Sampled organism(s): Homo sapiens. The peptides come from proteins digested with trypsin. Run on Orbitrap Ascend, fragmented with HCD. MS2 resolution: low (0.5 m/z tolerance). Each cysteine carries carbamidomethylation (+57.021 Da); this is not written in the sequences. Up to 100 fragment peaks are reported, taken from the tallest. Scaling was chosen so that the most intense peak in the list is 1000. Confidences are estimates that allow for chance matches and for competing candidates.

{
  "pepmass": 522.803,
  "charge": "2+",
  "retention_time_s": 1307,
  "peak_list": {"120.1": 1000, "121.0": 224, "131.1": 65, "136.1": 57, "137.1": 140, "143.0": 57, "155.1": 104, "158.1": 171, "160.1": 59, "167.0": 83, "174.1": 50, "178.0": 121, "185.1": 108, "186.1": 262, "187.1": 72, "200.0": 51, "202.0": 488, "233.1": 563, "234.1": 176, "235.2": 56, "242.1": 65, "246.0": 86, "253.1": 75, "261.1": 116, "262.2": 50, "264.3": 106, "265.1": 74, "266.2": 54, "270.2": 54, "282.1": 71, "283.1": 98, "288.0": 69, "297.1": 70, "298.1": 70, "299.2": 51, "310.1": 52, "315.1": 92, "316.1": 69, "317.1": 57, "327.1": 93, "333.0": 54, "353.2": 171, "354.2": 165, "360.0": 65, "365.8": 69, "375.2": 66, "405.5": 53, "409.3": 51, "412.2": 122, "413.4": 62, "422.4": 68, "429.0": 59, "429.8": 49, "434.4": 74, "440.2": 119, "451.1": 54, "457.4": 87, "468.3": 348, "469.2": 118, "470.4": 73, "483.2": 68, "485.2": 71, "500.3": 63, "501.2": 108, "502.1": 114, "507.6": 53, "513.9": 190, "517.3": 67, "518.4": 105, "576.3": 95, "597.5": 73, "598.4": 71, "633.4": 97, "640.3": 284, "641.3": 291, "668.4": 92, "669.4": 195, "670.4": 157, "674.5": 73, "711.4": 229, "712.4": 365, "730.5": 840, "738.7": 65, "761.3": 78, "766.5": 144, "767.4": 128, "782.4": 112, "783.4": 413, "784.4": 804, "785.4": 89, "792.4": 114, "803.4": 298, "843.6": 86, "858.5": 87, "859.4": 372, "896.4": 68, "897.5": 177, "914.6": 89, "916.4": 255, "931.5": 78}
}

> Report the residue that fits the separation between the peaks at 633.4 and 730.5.
Taking the difference yields 97.1, in agreement with proline (P), residue mass 97.1.

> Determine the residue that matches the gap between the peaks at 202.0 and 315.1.
Taking the difference yields 113.1, in agreement with leucine or isoleucine (L/I), residue mass 113.1.

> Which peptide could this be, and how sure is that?
1) SNLPDNLK[Label:13C(6)15N(2)]K[Label:13C(6)15N(2)] (99%)

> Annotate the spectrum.
137.1 y1-H2O+; 155.1 y1+; 174.1 a2+; 185.1 b2-NH3+; 202.0 b2+; 297.1 b3-H2O+; 315.1 b3+; 412.2 b4+; 513.9 parent-H2O++; 518.4 y4+; 633.4 y5+; 641.3 b6+; 730.5 y6+; 843.6 y7+

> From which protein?
Cytoplasmic dynein 1 heavy chain 1 (DYNC1H1, Q14204), residues 2026 to 2034.

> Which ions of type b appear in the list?
b2, b3, b4 and b6.

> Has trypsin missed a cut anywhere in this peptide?
Zero missed sites.